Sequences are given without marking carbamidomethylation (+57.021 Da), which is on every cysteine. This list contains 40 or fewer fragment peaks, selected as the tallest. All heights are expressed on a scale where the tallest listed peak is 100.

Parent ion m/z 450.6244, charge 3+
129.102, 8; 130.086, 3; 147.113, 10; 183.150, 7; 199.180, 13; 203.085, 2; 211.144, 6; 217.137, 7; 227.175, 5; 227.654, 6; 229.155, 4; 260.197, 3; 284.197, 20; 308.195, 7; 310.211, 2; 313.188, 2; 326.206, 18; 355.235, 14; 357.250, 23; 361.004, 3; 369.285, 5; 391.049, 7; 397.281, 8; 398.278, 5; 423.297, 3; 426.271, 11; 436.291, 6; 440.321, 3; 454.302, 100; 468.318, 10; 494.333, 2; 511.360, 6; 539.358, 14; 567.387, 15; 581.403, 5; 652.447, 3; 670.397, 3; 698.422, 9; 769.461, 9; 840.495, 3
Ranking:
#1 ILGLLAAMLPPLK 0.99
Calculated monoisotopic mass: 1348.8516 Da | Matched intensity: 73% | Cleavages seen: 11 of 12 | Organism: Homo sapiens | Observed mass: 1348.851 Da | Order not fixed by the main ion series: none
Peak annotations: 147.113 is y1+; 260.197 is y2+; 357.250 is y3+; 454.302 is y4+; 227.654 is y4++; 567.387 is y5+; 698.422 is y6+; 769.461 is y7+; 840.495 is y8+; 227.175 is b2+; 284.197 is b3+; 397.281 is b4+; 581.403 is b6+; 129.102 is y1-H2O+; 130.086 is y1-NH3+; 436.291 is y4-H2O+; 199.180 is a2+; 369.285 is a4+; 183.150 is int LP-CO; 203.085 is int AM; 211.144 is int LP; 308.195 is int LPP; 355.235 is int GLLA

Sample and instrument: The sample originates from Homo sapiens. The proteins underwent trypsin digestion. Acquired with HCD fragmentation.